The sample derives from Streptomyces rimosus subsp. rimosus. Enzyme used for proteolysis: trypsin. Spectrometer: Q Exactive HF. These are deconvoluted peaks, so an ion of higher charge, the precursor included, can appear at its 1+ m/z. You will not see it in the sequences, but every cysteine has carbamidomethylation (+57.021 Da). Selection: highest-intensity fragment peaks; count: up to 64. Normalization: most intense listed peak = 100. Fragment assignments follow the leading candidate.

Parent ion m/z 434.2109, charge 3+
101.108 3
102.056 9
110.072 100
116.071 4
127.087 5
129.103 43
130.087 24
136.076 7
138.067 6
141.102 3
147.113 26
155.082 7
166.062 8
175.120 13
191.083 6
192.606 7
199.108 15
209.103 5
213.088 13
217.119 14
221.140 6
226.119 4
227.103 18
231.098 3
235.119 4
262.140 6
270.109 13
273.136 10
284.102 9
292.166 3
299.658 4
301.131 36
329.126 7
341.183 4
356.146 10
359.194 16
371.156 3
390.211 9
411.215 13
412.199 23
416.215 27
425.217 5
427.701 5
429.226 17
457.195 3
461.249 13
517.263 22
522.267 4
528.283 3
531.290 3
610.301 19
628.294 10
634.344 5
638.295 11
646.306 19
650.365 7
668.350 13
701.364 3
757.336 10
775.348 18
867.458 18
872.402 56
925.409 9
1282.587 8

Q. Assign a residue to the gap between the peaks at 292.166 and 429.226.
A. Delta = 137.060; match: histidine (H) (residue mass 137.059).

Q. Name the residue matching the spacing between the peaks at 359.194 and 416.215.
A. Gap of 57.021 observed, consistent with residue mass 57.021 for glycine (G).

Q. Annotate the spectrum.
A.
147.113 → y1 +K
262.140 → y2 +D
359.194 → y3 +P
416.215 → y4 +G
517.263 → y5 +T
646.306 → y6 +E
775.348 → y7 +E
872.402 → y8 +P
292.166 → b2 +KY
429.226 → b3 +H
129.103 → y1-H2O
130.087 → y1-NH3
341.183 → y3-H2O
628.294 → y6-H2O
757.336 → y7-H2O
427.701 → y8-H2O^2
411.215 → b3-H2O
412.199 → b3-NH3
638.295 → b5-NH3
925.409 → b8-NH3
101.108 → a1
127.087 → internal-GP-CO
155.082 → internal-GP
199.108 → internal-PE-CO
213.088 → internal-PD
227.103 → internal-PE
231.098 → internal-ET
235.119 → internal-HP
270.109 → internal-GPD
273.136 → internal-YH-CO
301.131 → internal-YH
356.146 → internal-PEE
371.156 → internal-TGPD
457.195 → internal-PEET
102.056 → imm(E)
110.072 → imm(H)
136.076 → imm(Y)

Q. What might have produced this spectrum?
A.
- KYHPEETGPDK 0.99

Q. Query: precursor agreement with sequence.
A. Theory gives m/z 434.2105; the error is then +1.0 ppm.

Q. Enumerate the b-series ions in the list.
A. b2 and b3.

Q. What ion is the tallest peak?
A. The peak at m/z 110.072 belongs to imm(H), i.e. the immonium ion of histidine.

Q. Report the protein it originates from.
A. Disulfide bond formation protein D (bdbD2, A0ABY3Z9U1), residues 181 to 191.